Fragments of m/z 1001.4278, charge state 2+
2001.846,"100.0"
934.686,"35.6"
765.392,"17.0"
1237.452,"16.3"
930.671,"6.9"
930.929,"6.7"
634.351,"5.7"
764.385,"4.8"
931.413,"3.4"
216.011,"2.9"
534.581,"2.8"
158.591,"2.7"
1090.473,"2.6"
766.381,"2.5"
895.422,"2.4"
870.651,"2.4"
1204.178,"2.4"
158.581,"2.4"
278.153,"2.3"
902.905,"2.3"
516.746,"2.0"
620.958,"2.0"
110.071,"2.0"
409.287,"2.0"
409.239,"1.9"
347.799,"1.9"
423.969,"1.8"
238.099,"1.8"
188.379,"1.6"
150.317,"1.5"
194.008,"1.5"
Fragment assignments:
- 2001.85: p
- 765.39: y6
- 1237.45: b11
- 278.15: y2
- 110.07: immonium H
Proposed peptides:
1) AMMSQSGHEYDPINYMK, 60%
Neutral mass: 2000.841 Da

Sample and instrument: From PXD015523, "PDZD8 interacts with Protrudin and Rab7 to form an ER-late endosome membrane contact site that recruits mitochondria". The sample was obtained from Homo sapiens. The study identifies interaction partners of the ER protein PDZD8 and of Protrudin (ZFYVE27) to characterise an ER–late endosome membrane contact site. Endogenous proteins were immunoprecipitated from crosslinked HCT116 cells with anti-PDZD8 or anti-Protrudin antibodies, or without antibody as control, in three biological replicates each, and analysed by label-free mass spectrometry. Sample conditions: strain: HCT116; material: cells; treatment: DSP crosslinking; extract: immunoprecipitation, on-bead tryptic digest. Enzymatic digestion was performed using trypsin. The experiment used Q Exactive Plus as its mass spectrometer. Where isotope peaks gave a fragment's charge, it was converted to its singly charged m/z.